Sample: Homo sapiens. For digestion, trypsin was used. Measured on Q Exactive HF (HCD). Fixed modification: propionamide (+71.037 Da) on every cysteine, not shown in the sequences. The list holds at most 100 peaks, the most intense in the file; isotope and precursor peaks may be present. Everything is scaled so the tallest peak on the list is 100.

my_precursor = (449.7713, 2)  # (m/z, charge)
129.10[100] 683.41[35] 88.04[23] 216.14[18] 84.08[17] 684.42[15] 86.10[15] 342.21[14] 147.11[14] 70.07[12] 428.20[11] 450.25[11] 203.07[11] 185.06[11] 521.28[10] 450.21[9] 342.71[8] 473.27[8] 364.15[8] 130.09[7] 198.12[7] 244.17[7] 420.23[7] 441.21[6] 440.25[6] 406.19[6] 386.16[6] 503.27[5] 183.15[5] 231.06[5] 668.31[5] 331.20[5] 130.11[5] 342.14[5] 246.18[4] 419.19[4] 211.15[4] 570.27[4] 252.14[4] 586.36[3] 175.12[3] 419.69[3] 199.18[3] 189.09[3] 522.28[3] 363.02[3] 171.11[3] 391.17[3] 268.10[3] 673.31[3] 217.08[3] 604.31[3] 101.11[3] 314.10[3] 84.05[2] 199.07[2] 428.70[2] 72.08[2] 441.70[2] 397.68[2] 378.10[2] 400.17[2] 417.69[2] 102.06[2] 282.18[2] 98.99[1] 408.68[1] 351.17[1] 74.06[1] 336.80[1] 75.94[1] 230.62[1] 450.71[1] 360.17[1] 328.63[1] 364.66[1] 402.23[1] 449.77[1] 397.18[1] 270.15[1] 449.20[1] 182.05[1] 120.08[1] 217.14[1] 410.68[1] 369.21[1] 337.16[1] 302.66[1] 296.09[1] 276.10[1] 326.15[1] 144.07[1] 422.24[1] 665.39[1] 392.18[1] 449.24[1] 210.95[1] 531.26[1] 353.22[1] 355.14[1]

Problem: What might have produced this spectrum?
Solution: SKPLAASPK
Conf.: very strong, 99%

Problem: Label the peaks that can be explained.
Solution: y(1) 147.11, y(2) 244.17, y(3) 331.20, y(4) 402.23, y(5) 473.27, y(6) 586.36, y(7) 683.41, y(7)^2+ 342.21, b(2) 216.14, y(1)-H2O 129.10, y(1)-NH3 130.09, b(2)-H2O 198.12, precursor^2+ 449.77, int. PLA 282.18, int. PLAA 353.22, int. PLAAS 440.25, Imm-P 70.07, Imm-K-NH3 84.08, Imm-L/I 86.10, Imm-K 101.11, y(1)-H2O 13C 130.11, b(2) 13C 217.14, y(7)^2+ 13C 342.71, y(7) 13C 684.42

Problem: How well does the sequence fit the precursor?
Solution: Calculated m/z 449.7715 implies an error of -0.4 ppm.

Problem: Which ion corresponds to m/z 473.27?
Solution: Peak m/z 473.27 -> y(5): the last 5 residues (AASPK), charge 1+.

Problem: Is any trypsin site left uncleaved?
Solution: The peptide contains none.